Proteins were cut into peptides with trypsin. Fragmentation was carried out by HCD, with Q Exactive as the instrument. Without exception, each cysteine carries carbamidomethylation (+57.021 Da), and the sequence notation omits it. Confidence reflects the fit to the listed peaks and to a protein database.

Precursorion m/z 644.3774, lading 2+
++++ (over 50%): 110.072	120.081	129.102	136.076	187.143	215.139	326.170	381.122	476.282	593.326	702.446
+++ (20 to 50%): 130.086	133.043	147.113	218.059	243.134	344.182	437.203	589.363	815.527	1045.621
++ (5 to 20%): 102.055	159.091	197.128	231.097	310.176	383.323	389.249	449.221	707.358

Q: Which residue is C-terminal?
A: K, lysine.

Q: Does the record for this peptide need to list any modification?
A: Yes. On the peptide: a diglycine remnant of ubiquitin on K9.

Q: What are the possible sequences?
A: ELTELLLSK[GG]K (prob. 0.99)

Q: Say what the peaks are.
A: 102.055 a1, 129.102 y1-H2O, 130.086 y1-NH3, 147.113 y1, 215.139 a2, 231.097 internal-TE, 243.134 b2, 326.170 b3-H2O, 344.182 b3, 389.249 y2, 476.282 y3, 589.363 y4, 702.446 y5, 815.527 y6, 1045.621 y8

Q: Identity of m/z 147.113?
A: m/z 147.113 is assigned as y1, that is, the last residue (K), charge 1+.